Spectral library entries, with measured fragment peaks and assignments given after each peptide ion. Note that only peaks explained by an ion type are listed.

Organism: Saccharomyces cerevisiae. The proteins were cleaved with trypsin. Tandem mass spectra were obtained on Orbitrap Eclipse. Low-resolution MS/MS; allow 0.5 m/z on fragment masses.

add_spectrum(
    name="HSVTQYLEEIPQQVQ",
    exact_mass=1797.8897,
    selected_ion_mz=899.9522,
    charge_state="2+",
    masses=np.array([425.2, 535.3, 553.3, 582.2, 583.2, 599.4, 600.4, 712.4, 713.4, 826.9, 829.4, 958.5, 959.4, 970.5, 971.5, 1083.6, 1087.5, 1088.6, 1200.6, 1201.6, 1425.7, 1553.8, 1554.8]),
    heights=np.array([2, 1, 1, 5, 2, 76, 23, 15, 7, 20, 8, 5, 3, 5, 2, 2, 15, 11, 100, 72, 2, 4, 2]),
    annotation=["b4", "b5-18", "b5", "y5-17", "y5-17 M+1", "y5", "y5 M+1", "y6", "y6 M+1", "b14^2", "b7", "b8", "b8 M+1", "y8", "y8 M+1", "y9", "b9", "b9 M+1", "b10", "b10 M+1", "b12", "b13", "b13 M+1"]
)
Confidence: 99%